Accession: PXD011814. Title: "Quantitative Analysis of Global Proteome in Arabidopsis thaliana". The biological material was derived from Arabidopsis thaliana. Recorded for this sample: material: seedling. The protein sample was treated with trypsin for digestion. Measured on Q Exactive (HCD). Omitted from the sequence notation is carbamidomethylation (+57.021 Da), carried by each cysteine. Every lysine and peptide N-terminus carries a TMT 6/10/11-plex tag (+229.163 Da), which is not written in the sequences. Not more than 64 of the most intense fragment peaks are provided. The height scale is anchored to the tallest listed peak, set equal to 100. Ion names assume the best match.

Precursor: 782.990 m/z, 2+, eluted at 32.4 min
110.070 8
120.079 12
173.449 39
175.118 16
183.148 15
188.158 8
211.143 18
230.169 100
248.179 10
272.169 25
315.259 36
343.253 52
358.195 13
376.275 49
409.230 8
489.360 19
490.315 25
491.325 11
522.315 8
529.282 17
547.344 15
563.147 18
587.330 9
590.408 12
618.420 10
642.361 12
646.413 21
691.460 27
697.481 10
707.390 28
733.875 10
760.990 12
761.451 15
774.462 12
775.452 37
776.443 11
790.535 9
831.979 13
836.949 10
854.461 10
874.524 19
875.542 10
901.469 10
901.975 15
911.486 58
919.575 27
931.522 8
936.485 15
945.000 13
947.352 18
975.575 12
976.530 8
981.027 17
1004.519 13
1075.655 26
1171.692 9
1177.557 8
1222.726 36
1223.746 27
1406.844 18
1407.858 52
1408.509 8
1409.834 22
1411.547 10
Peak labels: y1 (376.275); y2 (489.360); y3 (590.408); y4 (691.460); y5 (790.535); y6 (919.575); y8 (1075.655); y9 (1222.726); b1 (343.253); b2 (490.315); b3 (547.344); b4 (646.413); b5 (775.452); b6 (874.524); b7 (975.575); b9-18 (1171.692); a1 (315.259); a4 (618.420); precursor-17^2+ (774.462); immonium F (120.079); tag ion (230.169)
Likeliest peptide: IFGVEVTTLK - very high
Modifications: only the fixed ones
Formula: C68[13C]8H127N13[15N]2O19
Matched intensity: 45%
Bonds covered: 9 of 9
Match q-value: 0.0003
Precursor neutral mass: 1563.965 Da